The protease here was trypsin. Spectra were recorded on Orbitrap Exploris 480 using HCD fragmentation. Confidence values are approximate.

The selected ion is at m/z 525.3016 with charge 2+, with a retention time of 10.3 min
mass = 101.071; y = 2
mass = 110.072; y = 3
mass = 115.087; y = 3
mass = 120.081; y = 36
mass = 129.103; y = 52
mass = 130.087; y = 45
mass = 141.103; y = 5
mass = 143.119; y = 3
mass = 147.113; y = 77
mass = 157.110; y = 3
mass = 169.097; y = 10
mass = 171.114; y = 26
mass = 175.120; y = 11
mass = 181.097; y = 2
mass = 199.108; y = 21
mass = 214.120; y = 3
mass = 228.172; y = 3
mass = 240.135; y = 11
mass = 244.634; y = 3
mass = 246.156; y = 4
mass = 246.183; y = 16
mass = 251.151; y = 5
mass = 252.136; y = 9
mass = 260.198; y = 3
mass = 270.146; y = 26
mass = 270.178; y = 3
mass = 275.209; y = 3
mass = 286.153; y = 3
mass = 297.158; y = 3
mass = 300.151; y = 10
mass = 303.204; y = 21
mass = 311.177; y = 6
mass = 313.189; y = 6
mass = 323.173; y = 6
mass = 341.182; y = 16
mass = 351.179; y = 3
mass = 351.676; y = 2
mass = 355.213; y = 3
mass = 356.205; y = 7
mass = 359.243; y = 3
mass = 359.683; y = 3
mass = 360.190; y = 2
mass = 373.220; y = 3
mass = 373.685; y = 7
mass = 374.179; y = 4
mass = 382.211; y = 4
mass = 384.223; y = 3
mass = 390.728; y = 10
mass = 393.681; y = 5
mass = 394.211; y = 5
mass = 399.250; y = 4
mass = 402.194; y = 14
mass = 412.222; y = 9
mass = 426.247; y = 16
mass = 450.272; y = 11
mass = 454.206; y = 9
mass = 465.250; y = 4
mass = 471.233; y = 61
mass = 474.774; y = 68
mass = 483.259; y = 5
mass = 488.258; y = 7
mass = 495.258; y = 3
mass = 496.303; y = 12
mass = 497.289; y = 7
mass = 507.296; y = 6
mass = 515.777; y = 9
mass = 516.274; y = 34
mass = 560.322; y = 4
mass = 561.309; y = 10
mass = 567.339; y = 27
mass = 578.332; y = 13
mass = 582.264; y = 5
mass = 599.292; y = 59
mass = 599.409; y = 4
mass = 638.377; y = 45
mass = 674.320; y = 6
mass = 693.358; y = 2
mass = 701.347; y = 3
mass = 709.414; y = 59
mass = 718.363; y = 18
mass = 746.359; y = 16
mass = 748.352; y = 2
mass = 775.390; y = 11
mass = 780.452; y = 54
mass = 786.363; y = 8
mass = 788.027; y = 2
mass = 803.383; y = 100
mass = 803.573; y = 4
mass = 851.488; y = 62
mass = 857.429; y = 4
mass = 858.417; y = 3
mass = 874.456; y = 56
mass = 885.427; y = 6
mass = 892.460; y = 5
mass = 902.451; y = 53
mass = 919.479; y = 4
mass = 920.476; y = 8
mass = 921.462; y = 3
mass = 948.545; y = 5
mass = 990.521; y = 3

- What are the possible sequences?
  TPAAAAAHIAR
How sure: firm
Next best: n/a

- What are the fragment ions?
  175.120 y1 | 246.156 y2 | 359.243 y3 | 496.303 y4 | 567.339 y5 | 638.377 y6 | 709.414 y7 | 355.213 y7^2 | 780.452 y8 | 390.728 y8^2 | 851.488 y9 | 426.247 y9^2 | 948.545 y10 | 474.774 y10^2 | 199.108 b2 | 270.146 b3 | 341.182 b4 | 412.222 b5 | 483.259 b6 | 157.110 y1-H2O | 311.177 y6-NH3^2 | 181.097 b2-H2O | 252.136 b3-H2O | 323.173 b4-H2O | 394.211 b5-H2O | 465.250 b6-H2O | 171.114 a2 | 313.189 a4 | 384.223 a5 | 214.120 internal AAA | 240.135 internal PAA | 351.179 internal AAAH | 382.211 internal PAAAA | 110.072 imm H
Probably mixed in: RAQDQFGVK [z=2] - 147.113 y1 | 246.183 y2 | 303.204 y3 | 356.205 b3 | 450.272 y4 | 471.233 b4 | 578.332 y5 | 599.292 b5 | 693.358 y6 | 746.359 b6 | 803.383 b7 | 892.460 y8 | 902.451 b8